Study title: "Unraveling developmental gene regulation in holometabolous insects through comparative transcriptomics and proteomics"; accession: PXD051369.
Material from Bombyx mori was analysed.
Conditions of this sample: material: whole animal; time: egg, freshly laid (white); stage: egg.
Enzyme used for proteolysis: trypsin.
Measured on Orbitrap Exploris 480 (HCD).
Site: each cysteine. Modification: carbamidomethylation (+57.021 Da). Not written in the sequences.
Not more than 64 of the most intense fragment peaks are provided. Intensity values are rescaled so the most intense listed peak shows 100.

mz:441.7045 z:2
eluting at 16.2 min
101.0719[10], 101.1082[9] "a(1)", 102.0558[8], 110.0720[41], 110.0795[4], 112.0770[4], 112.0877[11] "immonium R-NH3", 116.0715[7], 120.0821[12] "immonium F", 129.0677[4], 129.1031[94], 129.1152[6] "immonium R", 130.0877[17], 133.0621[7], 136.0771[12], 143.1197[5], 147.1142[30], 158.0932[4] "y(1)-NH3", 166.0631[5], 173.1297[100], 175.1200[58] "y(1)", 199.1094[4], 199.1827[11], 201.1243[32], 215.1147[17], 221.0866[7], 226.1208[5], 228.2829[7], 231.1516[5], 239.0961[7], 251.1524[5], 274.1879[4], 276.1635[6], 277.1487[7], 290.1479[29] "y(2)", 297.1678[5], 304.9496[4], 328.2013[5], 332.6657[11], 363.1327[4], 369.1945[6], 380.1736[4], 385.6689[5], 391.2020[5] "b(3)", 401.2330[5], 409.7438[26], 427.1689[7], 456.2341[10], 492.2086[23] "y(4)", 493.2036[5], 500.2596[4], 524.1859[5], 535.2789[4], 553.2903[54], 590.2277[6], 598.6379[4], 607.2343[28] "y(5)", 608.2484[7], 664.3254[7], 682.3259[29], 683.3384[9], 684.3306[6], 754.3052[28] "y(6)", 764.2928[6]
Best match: KFN(+0.98)SDDR
Posterior probability: 0.99
Mods: deamidation on N3
Formula: C36H55N11O15
Theoretical neutral mass: 881.3879 Da
Precursor mass error: +7.4 ppm
Backbone bonds with an ion: 5 of 6
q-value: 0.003
Neutral mass: 881.394 Da
Residues whose order the peaks leave open: S4-D5